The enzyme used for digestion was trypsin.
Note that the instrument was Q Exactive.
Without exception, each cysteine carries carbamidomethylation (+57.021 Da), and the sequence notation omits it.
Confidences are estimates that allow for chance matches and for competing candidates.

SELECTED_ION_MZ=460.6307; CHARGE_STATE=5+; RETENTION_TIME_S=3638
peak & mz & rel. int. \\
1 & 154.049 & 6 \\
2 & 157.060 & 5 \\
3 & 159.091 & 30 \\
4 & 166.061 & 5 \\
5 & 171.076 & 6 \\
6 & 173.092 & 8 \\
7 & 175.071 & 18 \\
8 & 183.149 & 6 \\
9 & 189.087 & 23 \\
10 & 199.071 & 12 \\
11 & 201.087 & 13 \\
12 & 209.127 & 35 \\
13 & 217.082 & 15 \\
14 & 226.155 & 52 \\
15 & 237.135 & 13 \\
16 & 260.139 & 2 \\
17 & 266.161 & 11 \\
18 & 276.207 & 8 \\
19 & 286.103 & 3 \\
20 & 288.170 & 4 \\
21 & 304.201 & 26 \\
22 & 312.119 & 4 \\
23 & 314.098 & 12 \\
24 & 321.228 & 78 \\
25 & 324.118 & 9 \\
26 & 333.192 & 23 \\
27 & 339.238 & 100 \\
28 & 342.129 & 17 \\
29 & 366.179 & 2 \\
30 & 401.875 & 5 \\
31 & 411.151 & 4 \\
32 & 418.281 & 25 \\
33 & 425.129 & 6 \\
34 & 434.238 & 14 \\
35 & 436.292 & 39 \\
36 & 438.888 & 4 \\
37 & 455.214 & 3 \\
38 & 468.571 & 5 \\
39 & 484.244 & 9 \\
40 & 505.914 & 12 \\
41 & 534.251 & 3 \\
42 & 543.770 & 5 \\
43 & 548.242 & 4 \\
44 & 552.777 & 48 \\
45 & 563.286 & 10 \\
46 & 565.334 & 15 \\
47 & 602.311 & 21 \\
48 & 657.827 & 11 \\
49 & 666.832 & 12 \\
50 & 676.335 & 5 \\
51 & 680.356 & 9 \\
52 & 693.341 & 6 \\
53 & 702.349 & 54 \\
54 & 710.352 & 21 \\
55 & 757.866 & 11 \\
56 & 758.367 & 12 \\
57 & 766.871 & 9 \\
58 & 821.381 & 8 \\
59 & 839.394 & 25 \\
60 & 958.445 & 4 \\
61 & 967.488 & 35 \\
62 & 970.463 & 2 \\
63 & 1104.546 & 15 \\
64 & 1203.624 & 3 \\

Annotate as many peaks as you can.
333.192 (y2 +WK); 434.238 (y3 +T); 563.286 (y4 +E); 710.352 (y5 +F); 839.394 (y6 +E); 1104.546 (y8 +HK); 552.777 (y8++); 1203.624 (y9 +V); 602.311 (y9++); 401.875 (y9+++); 702.349 (y11++ +AE); 468.571 (y11+++); 766.871 (y12++ +E); 226.155 (b2 +KP); 339.238 (b3 +L); 436.292 (b4 +P); 565.334 (b5 +E); 680.356 (b6 +D); 484.244 (b9++ +SEA); 666.832 (b12++ +EVH); 821.381 (y6-H2O); 543.770 (y8-H2O++); 693.341 (y11-H2O++); 757.866 (y12-H2O++); 758.367 (y12-NH3++); 209.127 (b2-NH3); 321.228 (b3-H2O); 418.281 (b4-H2O); 657.827 (b12-H2O++); 173.092 (internal EA-CO); 189.087 (internal SE-CO); 199.071 (internal SE-H2O); 201.087 (internal EA); 217.082 (internal SE); 237.135 (internal VH); 266.161 (internal HK); 324.118 (internal PED-H2O); 342.129 (internal PED); 366.179 (internal EVH); 455.214 (internal LPED); 159.091 (imm(W))

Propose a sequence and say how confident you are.
KPLPEDSEAEVHKEFETWK
Estimated confidence: 98%